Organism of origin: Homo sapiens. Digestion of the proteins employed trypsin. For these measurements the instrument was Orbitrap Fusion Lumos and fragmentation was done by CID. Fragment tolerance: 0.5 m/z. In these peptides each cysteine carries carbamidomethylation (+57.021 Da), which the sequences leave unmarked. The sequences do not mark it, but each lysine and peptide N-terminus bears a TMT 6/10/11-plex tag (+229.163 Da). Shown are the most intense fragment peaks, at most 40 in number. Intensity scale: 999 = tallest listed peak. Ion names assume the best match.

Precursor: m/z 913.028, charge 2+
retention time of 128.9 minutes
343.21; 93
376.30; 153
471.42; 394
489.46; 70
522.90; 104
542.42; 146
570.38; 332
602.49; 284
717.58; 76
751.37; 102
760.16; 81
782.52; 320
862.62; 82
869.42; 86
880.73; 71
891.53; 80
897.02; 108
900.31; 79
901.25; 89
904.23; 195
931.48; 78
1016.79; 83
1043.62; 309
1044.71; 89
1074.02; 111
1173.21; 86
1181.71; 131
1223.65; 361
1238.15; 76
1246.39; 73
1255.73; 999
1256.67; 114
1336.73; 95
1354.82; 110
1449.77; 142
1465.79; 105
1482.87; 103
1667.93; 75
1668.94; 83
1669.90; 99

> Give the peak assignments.
* 1255.73 = y8
* 471.42 = b2 or y2-H2O
* 1223.65 = b8
* 570.38 = b3
* 782.52 = b5
* 1043.62 = y6
* 602.49 = y3
* 904.23 = parent-H2O++
* 376.30 = y1
* 542.42 = a3
* 1449.77 = b10
* 1256.67 = y8 iso1
* 1354.82 = y9
* 1465.79 = y10-NH3
* 1482.87 = y10
* 1336.73 = b9
* 343.21 = b1
* 1044.71 = y6 iso1
* 862.62 = y5-H2O
* 717.58 = y4
* 880.73 = y5
* 489.46 = y2

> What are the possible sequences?
IQVPDYYDIIK [99%]

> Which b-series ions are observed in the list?
b1, b3, b5, b8, b9 and b10.